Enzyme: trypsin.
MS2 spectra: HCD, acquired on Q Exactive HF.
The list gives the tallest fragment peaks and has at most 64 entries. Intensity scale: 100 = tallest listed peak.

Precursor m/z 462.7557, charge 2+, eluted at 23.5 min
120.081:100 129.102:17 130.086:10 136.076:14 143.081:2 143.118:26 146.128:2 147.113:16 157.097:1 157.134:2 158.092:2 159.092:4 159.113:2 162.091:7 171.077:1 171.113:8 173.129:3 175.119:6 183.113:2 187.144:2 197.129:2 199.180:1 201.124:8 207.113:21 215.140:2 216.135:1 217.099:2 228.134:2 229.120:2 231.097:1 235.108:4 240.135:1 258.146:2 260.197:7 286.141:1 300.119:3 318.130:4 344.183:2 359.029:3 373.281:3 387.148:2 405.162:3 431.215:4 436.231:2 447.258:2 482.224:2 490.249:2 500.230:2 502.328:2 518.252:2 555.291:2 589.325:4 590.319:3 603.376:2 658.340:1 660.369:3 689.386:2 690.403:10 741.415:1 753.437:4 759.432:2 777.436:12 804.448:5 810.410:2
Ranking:
#1 FSSTELIK | high, 99%
Modifications: none; Calculated monoisotopic mass: 923.4964 Da; Mass error: +0.5 ppm; Share of listed intensity explained: 60%; Bond coverage: 7 of 7; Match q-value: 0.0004; Measured neutral mass: 923.497 Da; Order not shown by the fragments: none
Assigned peaks:
120.081	immonium F
207.113	a2
129.102	y1-H2O
147.113	y1
777.436	y7
130.086	y1-NH3
690.403	y6
260.197	y2
318.130	int. STE
431.215	int. STEL
235.108	b2
373.281	y3
405.162	int. SSTE
300.119	int. STE-H2O
759.432	y7-H2O
217.099	b2-H2O
344.183	int. TEL
603.376	y5
502.328	y4
231.097	int. TE